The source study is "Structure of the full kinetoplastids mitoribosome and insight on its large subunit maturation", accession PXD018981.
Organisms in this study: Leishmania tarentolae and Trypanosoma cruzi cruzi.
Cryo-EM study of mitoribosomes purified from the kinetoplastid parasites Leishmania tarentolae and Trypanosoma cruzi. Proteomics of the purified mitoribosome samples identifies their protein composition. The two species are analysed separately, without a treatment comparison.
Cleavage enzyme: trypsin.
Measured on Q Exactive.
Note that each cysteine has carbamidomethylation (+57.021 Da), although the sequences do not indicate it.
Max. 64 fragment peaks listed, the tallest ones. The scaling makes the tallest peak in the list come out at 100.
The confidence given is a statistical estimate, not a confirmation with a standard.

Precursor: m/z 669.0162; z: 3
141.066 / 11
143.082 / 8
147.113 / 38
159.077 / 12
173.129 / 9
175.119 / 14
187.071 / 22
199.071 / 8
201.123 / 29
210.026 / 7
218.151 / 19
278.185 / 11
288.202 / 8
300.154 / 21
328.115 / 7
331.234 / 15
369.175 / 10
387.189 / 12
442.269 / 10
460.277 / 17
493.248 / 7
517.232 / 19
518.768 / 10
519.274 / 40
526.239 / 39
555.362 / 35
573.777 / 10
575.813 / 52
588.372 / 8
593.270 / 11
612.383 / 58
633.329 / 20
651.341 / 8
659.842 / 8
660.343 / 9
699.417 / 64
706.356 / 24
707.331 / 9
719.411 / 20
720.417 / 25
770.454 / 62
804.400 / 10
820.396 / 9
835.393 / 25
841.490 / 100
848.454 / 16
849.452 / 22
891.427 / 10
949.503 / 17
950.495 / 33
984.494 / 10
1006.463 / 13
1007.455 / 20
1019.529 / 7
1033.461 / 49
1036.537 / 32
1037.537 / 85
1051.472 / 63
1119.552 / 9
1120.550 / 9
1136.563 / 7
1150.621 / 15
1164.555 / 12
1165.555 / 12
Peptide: RYGESLEDTIAASGPAVLR (0.99)
PTMs: none
Elemental formula: C86H141N25O30
Monoisotopic mass: 2004.0276 Da
Mass error: -0.4 ppm
Matched intensity: 51%
Bonds covered: 11 of 18
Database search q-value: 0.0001
What each peak is: 141.07 is internal-AS-H2O | 143.08 is internal-AA | 159.08 is internal-AS | 173.13 is internal-SL-CO | 175.12 is y(1) | 187.07 is internal-GE | 201.12 is internal-SL | 278.19 is y(5)²⁺ | 288.20 is y(2) | 387.19 is internal-GESL | 517.23 is b(9)-H2O²⁺ | 526.24 is b(9)²⁺ | 555.36 is y(5) | 573.78 is b(10)-H2O²⁺ | 593.27 is b(5) | 612.38 is y(6) | 699.42 is y(7) | 706.36 is b(6) | 770.45 is y(8) | 835.39 is b(7) | 841.49 is y(9) | 1033.46 is b(9)-H2O | 1051.47 is b(9) | 1136.56 is a(10) | 1164.56 is b(10) | 1165.56 is b(10) isotope